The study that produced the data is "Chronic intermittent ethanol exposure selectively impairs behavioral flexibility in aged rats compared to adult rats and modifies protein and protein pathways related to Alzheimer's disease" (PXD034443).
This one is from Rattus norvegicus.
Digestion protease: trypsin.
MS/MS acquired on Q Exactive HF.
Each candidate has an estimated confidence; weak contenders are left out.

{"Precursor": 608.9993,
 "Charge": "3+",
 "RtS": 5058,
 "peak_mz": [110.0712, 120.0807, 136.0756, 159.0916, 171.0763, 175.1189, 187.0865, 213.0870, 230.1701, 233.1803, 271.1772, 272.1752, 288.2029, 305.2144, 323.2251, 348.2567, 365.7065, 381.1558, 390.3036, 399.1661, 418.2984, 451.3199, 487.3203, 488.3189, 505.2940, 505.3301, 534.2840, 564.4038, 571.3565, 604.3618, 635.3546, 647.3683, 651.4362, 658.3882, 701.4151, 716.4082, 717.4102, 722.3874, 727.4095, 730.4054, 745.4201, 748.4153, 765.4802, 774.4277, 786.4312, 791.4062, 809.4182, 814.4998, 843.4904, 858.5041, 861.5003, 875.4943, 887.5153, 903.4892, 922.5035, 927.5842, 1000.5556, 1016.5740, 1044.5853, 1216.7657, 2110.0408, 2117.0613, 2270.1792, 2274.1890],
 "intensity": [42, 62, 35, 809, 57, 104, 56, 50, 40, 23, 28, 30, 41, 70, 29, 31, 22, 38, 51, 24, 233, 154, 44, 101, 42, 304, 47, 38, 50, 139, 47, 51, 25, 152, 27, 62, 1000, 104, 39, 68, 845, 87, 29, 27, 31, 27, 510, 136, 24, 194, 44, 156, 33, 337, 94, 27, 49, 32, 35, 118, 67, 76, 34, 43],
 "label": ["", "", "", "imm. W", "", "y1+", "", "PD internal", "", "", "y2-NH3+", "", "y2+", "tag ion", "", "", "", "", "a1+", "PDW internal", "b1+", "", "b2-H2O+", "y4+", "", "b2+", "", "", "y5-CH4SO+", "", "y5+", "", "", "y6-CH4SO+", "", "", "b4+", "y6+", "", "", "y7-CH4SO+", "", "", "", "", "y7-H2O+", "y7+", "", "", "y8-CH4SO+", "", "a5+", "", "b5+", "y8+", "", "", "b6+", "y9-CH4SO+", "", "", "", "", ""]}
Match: (+304.21)-ISPDWISSM(+15.99)SIIR (99%)
PTMs: a TMTpro tag on the N-terminus and oxidation on M9
Formula: C75[13C]7H134N18[15N]2O24S
Theoretical neutral mass: 1823.9776 Da
Share of listed intensity explained: 73%
Bonds covered: 10 of 12
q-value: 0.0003
Species: Rattus norvegicus
Residues the ladder does not order: P3-D4, S10-I11